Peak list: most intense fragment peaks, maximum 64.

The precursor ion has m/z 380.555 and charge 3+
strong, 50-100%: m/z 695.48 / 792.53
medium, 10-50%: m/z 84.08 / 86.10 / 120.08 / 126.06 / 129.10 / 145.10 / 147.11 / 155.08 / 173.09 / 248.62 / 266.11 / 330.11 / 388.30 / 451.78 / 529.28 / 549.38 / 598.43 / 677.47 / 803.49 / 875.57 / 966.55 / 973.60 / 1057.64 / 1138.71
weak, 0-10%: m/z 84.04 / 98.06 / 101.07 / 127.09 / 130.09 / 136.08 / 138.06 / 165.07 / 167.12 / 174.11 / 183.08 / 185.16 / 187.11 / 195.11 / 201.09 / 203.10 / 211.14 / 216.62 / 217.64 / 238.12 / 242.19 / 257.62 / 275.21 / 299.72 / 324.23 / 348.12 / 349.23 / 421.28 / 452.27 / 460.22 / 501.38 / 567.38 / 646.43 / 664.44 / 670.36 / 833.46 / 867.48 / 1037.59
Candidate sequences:
* EAM[+15.9949]PPPLLKK, very strong
Mods: oxidation on M3
Chemical formula: C52H90N12O14S
Share of listed intensity explained: 59%
Observed mass: 1138.643 Da
Fragment assignments:
ion	m/z
imm. E-H2O	84.04
imm. K-NH3	84.08
imm. L/I	86.10
y1-H2O	129.10
y1-NH3	130.09
y1	147.11
int(PP-CO)	167.12
a2	173.09
b2-H2O	183.08
int(PP)	195.11
b2	201.09
int(PL)	211.14
int(LK)	242.19
y2	275.21
y5^2	299.72
int(PLL)	324.23
b3-H2O	330.11
b3	348.12
y3	388.30
int(PPLL)	421.28
y4	501.38
int(PPLLK)	549.38
y5	598.43
int(PPPLLK)	646.43
y6	695.48
y7	792.53
y8-CH4SO	875.57

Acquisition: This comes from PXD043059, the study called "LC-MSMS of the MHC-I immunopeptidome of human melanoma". This one is from Homo sapiens. Recorded for this sample: extract: MHC class I immunoprecipitated peptides. No protease was used to prepare these peptides. Acquisition was done on orbitrap.